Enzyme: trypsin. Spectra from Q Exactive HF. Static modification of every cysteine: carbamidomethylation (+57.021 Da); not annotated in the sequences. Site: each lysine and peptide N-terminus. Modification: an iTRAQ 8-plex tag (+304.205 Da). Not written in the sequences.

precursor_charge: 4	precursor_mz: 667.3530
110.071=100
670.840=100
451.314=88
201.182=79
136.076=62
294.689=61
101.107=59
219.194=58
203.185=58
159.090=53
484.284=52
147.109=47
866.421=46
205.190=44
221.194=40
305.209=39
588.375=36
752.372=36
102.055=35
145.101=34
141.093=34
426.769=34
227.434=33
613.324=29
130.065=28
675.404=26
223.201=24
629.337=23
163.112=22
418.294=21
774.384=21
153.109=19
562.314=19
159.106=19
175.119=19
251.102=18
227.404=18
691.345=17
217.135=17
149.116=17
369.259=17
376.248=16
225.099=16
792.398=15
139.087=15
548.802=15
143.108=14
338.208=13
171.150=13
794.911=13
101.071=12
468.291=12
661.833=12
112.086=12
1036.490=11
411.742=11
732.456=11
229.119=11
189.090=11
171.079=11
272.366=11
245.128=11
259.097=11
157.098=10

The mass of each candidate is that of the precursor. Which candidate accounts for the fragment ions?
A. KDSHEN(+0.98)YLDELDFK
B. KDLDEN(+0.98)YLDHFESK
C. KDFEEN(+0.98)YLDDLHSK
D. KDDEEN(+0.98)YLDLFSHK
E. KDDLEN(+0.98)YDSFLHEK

Selected: D, KDDEEN(+0.98)YLDLFSHK.

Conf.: confident, 99%
Ions assigned:
  451.314 y1
  588.375 y2
  294.689 y2 2+
  675.404 y3
  338.208 y3 2+
  411.742 y4 2+
  468.291 y5 2+
  369.259 b1 2+
  426.769 b2 2+
  484.284 b3 2+
  548.802 b4 2+
  613.324 b5 2+
  670.840 b6 2+
  752.372 b7 2+
  866.421 b9 2+
  661.833 b6-H2O 2+
  102.055 Imm-E
  110.071 Imm-H
  136.076 Imm-Y
  305.209 tag ion